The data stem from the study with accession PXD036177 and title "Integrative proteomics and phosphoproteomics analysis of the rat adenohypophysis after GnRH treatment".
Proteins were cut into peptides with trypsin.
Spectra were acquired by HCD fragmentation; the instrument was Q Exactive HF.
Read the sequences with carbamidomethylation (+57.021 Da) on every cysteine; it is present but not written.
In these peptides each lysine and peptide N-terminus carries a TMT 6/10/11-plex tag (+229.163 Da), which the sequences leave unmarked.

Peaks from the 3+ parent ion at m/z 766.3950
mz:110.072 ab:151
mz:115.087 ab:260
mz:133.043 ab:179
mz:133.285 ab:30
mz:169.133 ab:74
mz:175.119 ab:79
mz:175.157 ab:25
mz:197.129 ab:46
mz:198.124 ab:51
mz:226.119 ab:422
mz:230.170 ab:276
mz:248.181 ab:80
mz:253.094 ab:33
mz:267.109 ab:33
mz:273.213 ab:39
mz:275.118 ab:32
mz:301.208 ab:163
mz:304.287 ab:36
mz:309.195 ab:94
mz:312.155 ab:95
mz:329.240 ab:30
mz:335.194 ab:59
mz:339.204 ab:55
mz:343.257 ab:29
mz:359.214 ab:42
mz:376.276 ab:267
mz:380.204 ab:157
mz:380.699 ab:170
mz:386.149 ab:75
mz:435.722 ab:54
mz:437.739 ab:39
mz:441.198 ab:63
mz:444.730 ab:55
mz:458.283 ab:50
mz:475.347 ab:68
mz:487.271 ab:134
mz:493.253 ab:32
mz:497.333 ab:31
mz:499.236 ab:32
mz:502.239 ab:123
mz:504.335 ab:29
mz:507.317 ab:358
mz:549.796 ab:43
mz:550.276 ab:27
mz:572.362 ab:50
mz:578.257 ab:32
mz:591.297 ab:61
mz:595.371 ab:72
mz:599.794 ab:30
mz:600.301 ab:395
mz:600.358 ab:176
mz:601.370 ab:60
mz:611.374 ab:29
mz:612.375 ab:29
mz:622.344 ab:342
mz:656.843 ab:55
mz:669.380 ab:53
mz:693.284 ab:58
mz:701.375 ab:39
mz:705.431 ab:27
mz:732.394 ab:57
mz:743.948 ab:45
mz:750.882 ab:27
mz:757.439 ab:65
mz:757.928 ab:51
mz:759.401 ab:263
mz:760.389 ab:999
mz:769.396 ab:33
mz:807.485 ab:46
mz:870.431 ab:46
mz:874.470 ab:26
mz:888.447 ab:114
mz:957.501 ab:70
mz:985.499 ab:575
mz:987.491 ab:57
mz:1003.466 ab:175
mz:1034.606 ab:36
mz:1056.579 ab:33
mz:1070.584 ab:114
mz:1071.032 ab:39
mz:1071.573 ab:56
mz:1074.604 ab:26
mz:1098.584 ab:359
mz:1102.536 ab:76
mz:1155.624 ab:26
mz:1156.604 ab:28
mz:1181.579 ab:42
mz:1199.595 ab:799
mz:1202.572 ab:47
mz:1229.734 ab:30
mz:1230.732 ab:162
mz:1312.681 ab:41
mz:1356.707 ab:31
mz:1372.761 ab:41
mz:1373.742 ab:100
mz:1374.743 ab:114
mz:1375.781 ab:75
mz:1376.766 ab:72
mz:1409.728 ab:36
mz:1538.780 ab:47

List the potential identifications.
  EQICPQIPVDEHDMK 0.99

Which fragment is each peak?
imm(H) = 110.07, imm(C(cam)) = 133.04, internal PV-28 = 169.13, internal PV = 197.13, internal PQ-28 = 198.12, internal PQ = 226.12, tag ion = 230.17, internal HD = 253.09, internal EH = 267.11, internal PVD = 312.16, internal PQI = 339.20, b1 = 359.21, y1 = 376.28, y4(2+) = 380.20, internal CPQ = 386.15, y5-18(2+) = 435.72, internal PVDE = 441.20, y5(2+) = 444.73, b2 = 487.27, internal QICP = 499.24, y6(2+) = 502.24, y2 = 507.32, a3 = 572.36, internal PVDEH = 578.26, y8-18(2+) = 591.30, y8(2+) = 600.30, b3 = 600.36, y3 = 622.34, y9(2+) = 656.84, internal PVDEHD = 693.28, a4 = 732.39, y4 = 759.40, b4 = 760.39, y11(2+) = 769.40, y5-18 = 870.43, y5 = 888.45, a6 = 957.50, b6 = 985.50, y6 = 1003.47, a7 = 1070.58, b7 = 1098.58, y7 = 1102.54, y8-18 = 1181.58, y8 = 1199.60, y9 = 1312.68, b10 = 1409.73, b11 = 1538.78

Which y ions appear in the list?
y1, y2, y3, y4, y5, y6, y7, y8, y9 and y11.

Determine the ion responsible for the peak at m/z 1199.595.
It is y8 at m/z 1199.595: the last 8 residues (PVDEHDMK), charge 1+.